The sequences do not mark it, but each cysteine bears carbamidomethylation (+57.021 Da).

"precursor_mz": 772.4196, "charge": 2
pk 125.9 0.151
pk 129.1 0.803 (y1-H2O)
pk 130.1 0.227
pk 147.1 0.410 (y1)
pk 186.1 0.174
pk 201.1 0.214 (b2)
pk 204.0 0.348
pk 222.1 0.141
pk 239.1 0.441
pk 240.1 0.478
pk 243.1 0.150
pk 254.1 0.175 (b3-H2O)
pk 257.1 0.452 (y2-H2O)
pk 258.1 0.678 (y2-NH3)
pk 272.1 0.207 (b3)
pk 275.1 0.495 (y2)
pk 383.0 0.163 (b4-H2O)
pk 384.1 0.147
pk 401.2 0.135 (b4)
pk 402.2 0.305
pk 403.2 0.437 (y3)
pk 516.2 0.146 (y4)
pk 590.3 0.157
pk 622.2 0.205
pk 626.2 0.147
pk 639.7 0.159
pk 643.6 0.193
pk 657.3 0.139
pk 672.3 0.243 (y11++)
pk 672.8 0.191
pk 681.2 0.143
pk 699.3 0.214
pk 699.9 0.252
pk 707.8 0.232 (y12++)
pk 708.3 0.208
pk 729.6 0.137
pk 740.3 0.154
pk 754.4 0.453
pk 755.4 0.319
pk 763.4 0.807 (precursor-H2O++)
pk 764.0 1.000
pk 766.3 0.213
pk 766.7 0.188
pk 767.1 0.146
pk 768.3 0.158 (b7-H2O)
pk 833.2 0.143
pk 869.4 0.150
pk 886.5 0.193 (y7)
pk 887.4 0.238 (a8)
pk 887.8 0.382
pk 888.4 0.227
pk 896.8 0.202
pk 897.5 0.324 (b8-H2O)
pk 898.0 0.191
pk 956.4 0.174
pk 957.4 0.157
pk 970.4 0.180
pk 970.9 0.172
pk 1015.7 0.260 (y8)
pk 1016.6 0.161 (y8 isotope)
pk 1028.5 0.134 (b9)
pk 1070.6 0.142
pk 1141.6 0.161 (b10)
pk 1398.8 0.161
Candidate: EAAEKEQELLKQK
Estimated confidence: 0.99
Elemental formula: C66H114N18O24; Share of listed intensity explained: 43%; Cleavages seen: 10 of 12; Source protein: Guanylate-binding protein 6 (GBP6, Q6ZN66); Species: Homo sapiens; Measured neutral mass: 1542.825 Da

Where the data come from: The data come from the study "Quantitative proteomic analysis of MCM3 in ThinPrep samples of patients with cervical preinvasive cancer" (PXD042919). Source organism: Homo sapiens. The sample: material: cervical cytology cells (ThinPrep liquid-based sample); method: Orbitrap Fusion Lumos, DDA. Enzymatic digestion was performed using trypsin. MS2 resolution: low (0.5 m/z tolerance).